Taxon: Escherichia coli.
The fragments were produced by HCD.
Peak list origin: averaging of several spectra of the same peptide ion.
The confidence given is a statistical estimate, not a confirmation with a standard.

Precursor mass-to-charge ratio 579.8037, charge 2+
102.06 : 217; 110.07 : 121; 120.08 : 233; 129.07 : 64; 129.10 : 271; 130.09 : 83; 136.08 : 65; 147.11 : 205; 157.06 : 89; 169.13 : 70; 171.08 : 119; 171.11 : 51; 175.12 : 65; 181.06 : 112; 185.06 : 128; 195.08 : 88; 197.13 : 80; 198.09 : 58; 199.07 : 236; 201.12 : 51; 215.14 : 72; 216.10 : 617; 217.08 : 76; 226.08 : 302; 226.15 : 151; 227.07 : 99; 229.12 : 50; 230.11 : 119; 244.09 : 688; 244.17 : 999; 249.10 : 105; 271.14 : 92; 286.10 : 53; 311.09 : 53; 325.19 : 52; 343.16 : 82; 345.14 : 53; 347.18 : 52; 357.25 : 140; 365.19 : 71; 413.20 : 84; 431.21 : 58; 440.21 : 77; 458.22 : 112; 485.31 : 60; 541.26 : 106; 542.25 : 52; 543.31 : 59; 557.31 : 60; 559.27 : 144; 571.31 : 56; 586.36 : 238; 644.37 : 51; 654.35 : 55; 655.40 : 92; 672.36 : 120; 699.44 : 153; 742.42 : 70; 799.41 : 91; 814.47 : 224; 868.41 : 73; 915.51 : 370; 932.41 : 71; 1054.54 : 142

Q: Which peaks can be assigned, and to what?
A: y1 at 147.11, y2 at 244.17, y3 at 357.25, y4 at 485.31, y5 at 586.36, y6 at 699.44, y7 at 814.47, y8 at 915.51, b2 at 244.09, b3 at 345.14, y1-H2O at 129.10, y1-NH3 at 130.09, y2-H2O at 226.15, b2-H2O at 226.08, b2-NH3 at 227.07, a2 at 216.10, int(LT-H2O) at 197.13, int(TD-H2O) at 199.07, int(DL-CO) at 201.12, int(LT) at 215.14, int(TD) at 217.08, int(DL) at 229.12, int(TQ) at 230.11, int(TDLT) at 431.21, int(DLTQ) at 458.22, E immonium at 102.06

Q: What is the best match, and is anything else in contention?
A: NETDLTQIPK
Probability: 99%

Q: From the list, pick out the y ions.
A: y1, y2, y3, y4, y5, y6, y7 and y8.

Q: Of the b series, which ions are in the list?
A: b2 and b3.

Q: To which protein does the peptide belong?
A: Acid stress chaperone HdeB (hdeB, P0AET2), residues 73 to 82.